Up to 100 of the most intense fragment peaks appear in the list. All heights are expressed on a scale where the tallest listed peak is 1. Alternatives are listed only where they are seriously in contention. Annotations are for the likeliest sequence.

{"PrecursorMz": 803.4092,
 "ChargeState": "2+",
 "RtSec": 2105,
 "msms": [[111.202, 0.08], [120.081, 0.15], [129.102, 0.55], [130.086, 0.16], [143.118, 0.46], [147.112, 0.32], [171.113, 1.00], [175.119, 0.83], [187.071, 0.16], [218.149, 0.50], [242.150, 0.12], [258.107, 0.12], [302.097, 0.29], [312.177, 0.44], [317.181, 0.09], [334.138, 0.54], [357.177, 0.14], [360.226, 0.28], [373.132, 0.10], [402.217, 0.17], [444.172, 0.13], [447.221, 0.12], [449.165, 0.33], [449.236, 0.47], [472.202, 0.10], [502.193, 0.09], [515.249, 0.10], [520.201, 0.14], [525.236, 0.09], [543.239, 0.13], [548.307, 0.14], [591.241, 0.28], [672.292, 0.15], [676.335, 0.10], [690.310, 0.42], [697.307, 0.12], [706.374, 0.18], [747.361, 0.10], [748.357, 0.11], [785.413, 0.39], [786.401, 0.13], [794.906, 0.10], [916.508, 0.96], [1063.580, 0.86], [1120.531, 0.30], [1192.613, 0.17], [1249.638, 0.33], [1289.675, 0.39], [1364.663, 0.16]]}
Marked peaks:
- F immonium, 120.081
- a(2), 143.118
- b(2), 171.113
- y(1), 175.119
- AD internal, 187.071
- b(3), 242.150
- AAD internal, 258.107
- DGE internal, 302.097
- y(2), 312.177
- GEF internal, 334.138
- b(4), 357.177
- y(7)++, 402.217
- GEFI internal, 447.221
- DGEF internal, 449.165
- y(3), 449.236
- a(6), 515.249
- b(6)-H2O, 525.236
- b(6), 543.239
- y(4), 548.307
- b(7)-H2O, 672.292
- b(7), 690.310
- y(6), 706.374
- y(7)-H2O, 785.413
- y(7)-NH3, 786.401
- p-NH3++, 794.906
- y(8), 916.508
- y(9), 1063.580
- y(10), 1192.613
- y(11), 1249.638
- y(12), 1364.663
Peptide: VAADGEFIPSAVHHR (confidence 0.99)
Mods: none
Molecular formula: C71H108N22O21
Calculated mass: 1604.8059 Da
Precursor error: -1.3 ppm
Share of listed intensity explained: 71%
Observed mass: 1604.804 Da

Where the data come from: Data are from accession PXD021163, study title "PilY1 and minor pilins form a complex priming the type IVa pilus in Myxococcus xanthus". Species: Myxococcus xanthus DK 1622. Sample conditions: strain: DK1622 derivative. The sample was digested using trypsin. Tandem mass spectra were obtained on Q Exactive.